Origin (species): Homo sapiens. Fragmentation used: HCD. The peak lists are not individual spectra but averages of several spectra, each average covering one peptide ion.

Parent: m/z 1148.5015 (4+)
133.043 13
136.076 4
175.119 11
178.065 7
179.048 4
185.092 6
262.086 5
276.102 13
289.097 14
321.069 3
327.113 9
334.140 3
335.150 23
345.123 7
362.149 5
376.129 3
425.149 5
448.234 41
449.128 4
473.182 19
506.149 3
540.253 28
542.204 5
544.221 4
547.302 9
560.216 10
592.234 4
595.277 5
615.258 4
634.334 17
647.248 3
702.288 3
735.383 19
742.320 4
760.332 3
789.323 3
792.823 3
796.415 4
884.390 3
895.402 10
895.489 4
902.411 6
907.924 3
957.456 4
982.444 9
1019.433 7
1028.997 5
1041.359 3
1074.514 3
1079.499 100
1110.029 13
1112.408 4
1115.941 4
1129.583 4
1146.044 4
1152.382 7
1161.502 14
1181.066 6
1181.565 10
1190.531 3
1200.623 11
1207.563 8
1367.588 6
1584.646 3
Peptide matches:
1) AAPSC(cam)QSSLC(cam)VPVSC(cam)RPVVYAAPSC(cam)QSSGC(cam)C(cam)QPSC(cam)TSVLC(cam)R [fairly high]
Mods: carbamidomethylation on C5, carbamidomethylation on C10, carbamidomethylation on C15, carbamidomethylation on C25, carbamidomethylation on C30, carbamidomethylation on C31, carbamidomethylation on C35 and carbamidomethylation on C40; Formula: C183H300N58O64S8; Calculated monoisotopic mass: 4589.9769 Da; Bonds covered: 18 of 40
Ions assigned: 133.043: immonium C(cam); 136.076: immonium Y; 175.119: y1; 185.092: internal-PS; 262.086: internal-C(cam)T; 289.097: internal-C(cam)Q; 321.069: internal-C(cam)C(cam); 327.113: internal-PSC(cam)-H2O; 335.150: y2; 345.123: internal-PSC(cam); 376.129: internal-SC(cam)Q; 448.234: y3; 449.128: internal-C(cam)C(cam)Q; 473.182: internal-PSC(cam)Q; 506.149: internal-GC(cam)C(cam)Q; 540.253: y9 2+; 547.302: y4; 560.216: internal-PSC(cam)QS; 595.277: y10-H2O 2+; 615.258: b6; 634.334: y5; 647.248: internal-PSC(cam)QSS; 702.288: b7; 735.383: y6; 789.323: b8; 792.823: y13 2+; 884.390: b9-H2O; 902.411: b9; 982.444: y8; 1079.499: y9; 1110.029: b20 2+; 1115.941: y19 2+; 1161.502: b11; 1181.066: b22 2+; 1181.565: b22 2+ iso1; 1190.531: y10-NH3; 1207.563: y10; 1367.588: y11; 1584.646: y13